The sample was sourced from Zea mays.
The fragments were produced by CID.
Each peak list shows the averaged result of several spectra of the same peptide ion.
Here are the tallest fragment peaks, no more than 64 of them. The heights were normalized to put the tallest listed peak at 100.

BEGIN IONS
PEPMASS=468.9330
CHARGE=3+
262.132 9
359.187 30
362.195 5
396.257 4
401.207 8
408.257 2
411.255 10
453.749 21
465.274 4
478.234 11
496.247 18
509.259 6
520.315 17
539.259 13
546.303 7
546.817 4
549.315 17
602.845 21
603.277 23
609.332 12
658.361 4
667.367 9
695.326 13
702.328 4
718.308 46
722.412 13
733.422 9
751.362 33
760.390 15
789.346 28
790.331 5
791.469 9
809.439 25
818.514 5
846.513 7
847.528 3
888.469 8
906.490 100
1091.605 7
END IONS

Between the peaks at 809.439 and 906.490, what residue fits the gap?
The observed gap, 97.051, agrees with the residue mass of proline (P), 97.053.

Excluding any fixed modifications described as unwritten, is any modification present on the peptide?
No, there is none to report.

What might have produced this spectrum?
AELGKPSILHPDK
Certainty: high
Other contenders: -

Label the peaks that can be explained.
y(2) at 262.132 | y(3) at 359.187 | internal LGKP at 396.257 | internal PSIL at 411.255 | y(8)²⁺ at 453.749 | y(4)-H2O at 478.234 | y(4) at 496.247 | y(10)²⁺ at 546.303 | y(11)²⁺ at 602.845 | y(5) at 609.332 | y(12)-H2O²⁺ at 658.361 | y(12)²⁺ at 667.367 | y(6) at 722.412 | y(7) at 809.439 | y(8)-H2O at 888.469 | y(8) at 906.490 | y(10) at 1091.605

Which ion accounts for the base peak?
mz=906.490; ion=y(8); description=the last 8 residues (PSILHPDK), charge 1+